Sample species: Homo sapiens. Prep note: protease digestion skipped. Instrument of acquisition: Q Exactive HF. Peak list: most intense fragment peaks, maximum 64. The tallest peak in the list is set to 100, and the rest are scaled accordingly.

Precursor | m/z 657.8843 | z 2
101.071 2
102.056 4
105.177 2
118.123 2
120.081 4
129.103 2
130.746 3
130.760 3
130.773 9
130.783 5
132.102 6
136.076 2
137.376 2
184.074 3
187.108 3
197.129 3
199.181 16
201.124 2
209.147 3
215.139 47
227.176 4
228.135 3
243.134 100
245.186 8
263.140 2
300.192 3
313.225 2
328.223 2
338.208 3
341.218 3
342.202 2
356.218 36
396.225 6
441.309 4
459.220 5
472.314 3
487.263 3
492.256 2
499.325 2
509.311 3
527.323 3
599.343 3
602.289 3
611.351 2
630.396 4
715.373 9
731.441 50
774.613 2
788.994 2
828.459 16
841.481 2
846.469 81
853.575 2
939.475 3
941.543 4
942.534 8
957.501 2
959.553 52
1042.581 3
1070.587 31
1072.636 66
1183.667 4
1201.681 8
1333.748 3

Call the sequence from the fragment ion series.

The neutral mass calculated from the precursor m/z 657.8843 and charge 2+ is 1313.754 Da.

y series, C-terminal end first, starting from the mass of water plus a proton (19.018):
y1 132.102: +113.084 = L/I
y2 245.186: +113.084 = L/I
y? 630.396: +385.210 = a stretch that the mass alone does not identify
y? 731.441: +101.045 = T
y? 846.469: +115.028 = D
y? 959.553: +113.084 = L/I
y? 1072.636: +113.083 = L/I
y? 1201.681: +129.045 = E
The whole peptide (MH+) lies 113.08 above the last y ion, matching L/I

Series: b; read from: N-terminus; start: a proton (1.007):
b2 243.134: +242.127 = maybe E + L/I, or K + N; order not shown
b3 356.218: +113.084 = L/I
b? 841.481: +485.263 = a stretch that the mass alone does not identify
b? 942.534: +101.053 = T
b? 1070.587: +128.053 = Q
b? 1183.667: +113.080 = L/I
Whole peptide (MH+, less water) minus the last b ion: 113.08 = L/I

From b 841.481, y 630.396 and the neutral mass: 156.11 = R

LELIDTRTQIL, calculated mass 1313.755 Da, is the peptide that was matched. The mass differences alone cannot distinguish L from I.

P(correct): 0.99
Peak labels: 101.071 (Imm-Q) | 102.056 (Imm-E) | 132.102 (y1) | 215.139 (a2) | 227.176 (y2-H2O) | 243.134 (b2) | 245.186 (y2) | 328.223 (a3) | 338.208 (b3-H2O) | 342.202 (internal-LID) | 356.218 (b3) | 487.263 (internal-TRTQ) | 630.396 (y5) | 731.441 (y6) | 828.459 (y7-H2O) | 841.481 (b7) | 846.469 (y7) | 941.543 (y8-H2O) | 942.534 (b8) | 959.553 (y8) | 1070.587 (b9) | 1072.636 (y9) | 1183.667 (b10) | 1201.681 (y10)